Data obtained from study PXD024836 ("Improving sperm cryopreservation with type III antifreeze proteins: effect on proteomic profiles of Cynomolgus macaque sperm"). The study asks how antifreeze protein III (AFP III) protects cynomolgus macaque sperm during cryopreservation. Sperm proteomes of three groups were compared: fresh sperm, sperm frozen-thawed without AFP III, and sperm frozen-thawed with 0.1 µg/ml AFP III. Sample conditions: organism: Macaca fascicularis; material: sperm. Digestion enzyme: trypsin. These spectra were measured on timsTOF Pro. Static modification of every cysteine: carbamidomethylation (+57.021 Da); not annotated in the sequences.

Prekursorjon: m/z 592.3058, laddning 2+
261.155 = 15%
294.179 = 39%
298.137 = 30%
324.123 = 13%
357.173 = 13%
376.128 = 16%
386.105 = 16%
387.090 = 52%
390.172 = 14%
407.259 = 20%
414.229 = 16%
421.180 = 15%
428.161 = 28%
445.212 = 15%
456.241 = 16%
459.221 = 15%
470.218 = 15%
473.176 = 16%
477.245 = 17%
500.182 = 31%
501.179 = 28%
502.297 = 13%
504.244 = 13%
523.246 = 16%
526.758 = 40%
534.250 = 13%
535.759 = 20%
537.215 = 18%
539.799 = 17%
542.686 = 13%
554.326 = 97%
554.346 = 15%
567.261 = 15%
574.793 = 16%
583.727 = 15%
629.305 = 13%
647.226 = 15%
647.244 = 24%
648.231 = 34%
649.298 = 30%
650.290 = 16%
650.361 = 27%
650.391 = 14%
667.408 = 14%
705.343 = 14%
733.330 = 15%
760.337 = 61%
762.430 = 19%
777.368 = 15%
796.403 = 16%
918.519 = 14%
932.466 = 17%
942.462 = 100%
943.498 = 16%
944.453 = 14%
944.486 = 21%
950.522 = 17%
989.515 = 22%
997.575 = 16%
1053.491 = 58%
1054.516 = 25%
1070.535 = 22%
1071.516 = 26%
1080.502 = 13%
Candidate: IQDCIFLFK, very high
PTMs: only the fixed ones
Precursor error: -11.5 ppm
Explained intensity: 38%
Backbone bonds with an ion: 7 of 8
Neutral mass: 1182.597 Da
Residues whose order the peaks leave open: F8-K9
Peak identities:
261.155 = 15% (?)
294.179 = 39% (y2)
298.137 = 30% (?)
324.123 = 13% (?)
357.173 = 13% (b3)
376.128 = 16% (?)
386.105 = 16% (?)
387.090 = 52% (?)
390.172 = 14% (?)
407.259 = 20% (y3)
414.229 = 16% (y6++)
421.180 = 15% (?)
428.161 = 28% (?)
445.212 = 15% (?)
456.241 = 16% (?)
459.221 = 15% (?)
470.218 = 15% (?)
473.176 = 16% (?)
477.245 = 17% (?)
500.182 = 31% (b4-NH3)
501.179 = 28% (?)
502.297 = 13% (?)
504.244 = 13% (?)
523.246 = 16% (?)
526.758 = 40% (y8-H2O++)
534.250 = 13% (?)
535.759 = 20% (y8++)
537.215 = 18% (?)
539.799 = 17% (?)
542.686 = 13% (?)
554.326 = 97% (y4)
554.346 = 15% (?)
567.261 = 15% (?)
574.793 = 16% (?)
583.727 = 15% (?)
629.305 = 13% (?)
647.226 = 15% (?)
647.244 = 24% (?)
648.231 = 34% (?)
649.298 = 30% (?)
650.290 = 16% (?)
650.361 = 27% (?)
650.391 = 14% (y5-NH3)
667.408 = 14% (y5)
705.343 = 14% (?)
733.330 = 15% (?)
760.337 = 61% (b6-NH3)
762.430 = 19% (?)
777.368 = 15% (b6)
796.403 = 16% (?)
918.519 = 14% (?)
932.466 = 17% (?)
942.462 = 100% (y7)
943.498 = 16% (?)
944.453 = 14% (?)
944.486 = 21% (?)
950.522 = 17% (?)
989.515 = 22% (?)
997.575 = 16% (?)
1053.491 = 58% (y8-NH3)
1054.516 = 25% (?)
1070.535 = 22% (y8)
1071.516 = 26% (?)
1080.502 = 13% (?)